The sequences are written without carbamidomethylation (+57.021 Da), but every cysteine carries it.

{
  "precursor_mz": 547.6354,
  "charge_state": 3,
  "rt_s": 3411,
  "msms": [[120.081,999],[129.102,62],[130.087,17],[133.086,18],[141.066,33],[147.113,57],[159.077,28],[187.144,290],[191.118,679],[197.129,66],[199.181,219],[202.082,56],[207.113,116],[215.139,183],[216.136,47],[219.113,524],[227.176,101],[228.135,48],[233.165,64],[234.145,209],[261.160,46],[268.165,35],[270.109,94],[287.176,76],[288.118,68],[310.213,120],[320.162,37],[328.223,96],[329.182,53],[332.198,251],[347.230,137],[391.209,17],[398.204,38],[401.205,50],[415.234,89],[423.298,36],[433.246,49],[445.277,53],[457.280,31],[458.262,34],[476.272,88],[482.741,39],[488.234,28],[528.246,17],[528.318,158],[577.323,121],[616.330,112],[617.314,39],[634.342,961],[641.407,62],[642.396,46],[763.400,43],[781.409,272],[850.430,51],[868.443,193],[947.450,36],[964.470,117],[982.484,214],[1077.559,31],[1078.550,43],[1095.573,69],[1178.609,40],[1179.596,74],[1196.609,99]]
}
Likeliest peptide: AFIITLNSFGTELSK (possible); alternatively AFIITINSFGTELSK (possible)
Mass alone cannot separate the I and L versions.
Identified fragments for the leading candidate:
120.081: immonium F
129.102: y1-H2O
130.087: y1-NH3
141.066: int GT-H2O
147.113: y1
159.077: int GT
187.144: int IT-CO
191.118: a2
197.129: int IT-H2O
199.181: int II-CO
202.082: int NS
215.139: int IT
216.136: y2-H2O
219.113: b2
227.176: int II
228.135: int LN
233.165: int FI-CO
234.145: y2
261.160: int FI
270.109: int GTE-H2O
288.118: int GTE
310.213: int IIT-H2O
328.223: int IIT
329.182: int TLN
332.198: b3
347.230: y3
391.209: y7++
401.205: int GTEL
445.277: b4
458.262: y4-H2O
476.272: y4
482.741: y9-H2O++
528.318: b5-H2O
577.323: y5
616.330: y6-H2O
617.314: y6-NH3
634.342: y6
641.407: b6-H2O
763.400: y7-H2O
781.409: y7
850.430: y8-H2O
868.443: y8
964.470: y9-H2O
982.484: y9
1077.559: y10-H2O
1078.550: y10-NH3
1095.573: y10
1178.609: y11-H2O
1179.596: y11-NH3
1196.609: y11

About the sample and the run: Organism: Homo sapiens. The proteins were cleaved with trypsin. Dissociation method: HCD.